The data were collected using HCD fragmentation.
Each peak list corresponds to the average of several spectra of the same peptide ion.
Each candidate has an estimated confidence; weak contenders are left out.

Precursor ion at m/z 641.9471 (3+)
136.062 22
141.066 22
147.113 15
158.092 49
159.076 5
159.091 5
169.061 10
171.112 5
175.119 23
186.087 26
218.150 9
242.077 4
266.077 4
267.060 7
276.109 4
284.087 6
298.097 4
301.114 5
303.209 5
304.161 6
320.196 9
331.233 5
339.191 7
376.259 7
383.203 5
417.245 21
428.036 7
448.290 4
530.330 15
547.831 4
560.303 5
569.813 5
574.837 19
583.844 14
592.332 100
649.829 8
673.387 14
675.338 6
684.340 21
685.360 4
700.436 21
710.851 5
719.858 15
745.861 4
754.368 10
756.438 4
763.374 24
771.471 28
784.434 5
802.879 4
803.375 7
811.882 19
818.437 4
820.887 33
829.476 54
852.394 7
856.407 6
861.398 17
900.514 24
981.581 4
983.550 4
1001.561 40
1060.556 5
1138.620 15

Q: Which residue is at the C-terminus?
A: Arginine, R.

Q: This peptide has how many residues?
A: Peptide length = 17 residues.

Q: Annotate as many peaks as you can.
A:
  141.066 internal SA-H2O
  158.092 a2
  159.076 internal SA
  169.061 b2-NH3
  171.112 internal GL
  175.119 y1
  186.087 b2
  284.087 b3-NH3
  298.097 internal C(cam)H
  301.114 b3
  304.161 y2
  417.245 y3
  530.330 y4
  569.813 y10 2+
  649.829 y11 2+
  684.340 y12-H3PO4 2+
  700.436 y6
  719.858 y13-H3PO4 2+
  763.374 y14-H3PO4 2+
  771.471 y7
  820.887 y15-H3PO4 2+
  856.407 y16-H3PO4 2+
  900.514 y8
  983.550 y9-H2O
  1001.561 y9
  1138.620 y10

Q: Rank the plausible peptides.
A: NADSAS(ph)C(cam)HTEAGLILER (98%)

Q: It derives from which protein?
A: Bifunctional glutathionylspermidine synthetase/amidase (gss, P0AES0), residues 332 to 348.

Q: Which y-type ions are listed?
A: y1, y2, y3, y4, y6, y7, y8, y9, y10 and y11.

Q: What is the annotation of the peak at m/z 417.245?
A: It is y3 at m/z 417.245: the last 3 residues (LER), charge 1+.

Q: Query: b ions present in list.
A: b2 and b3.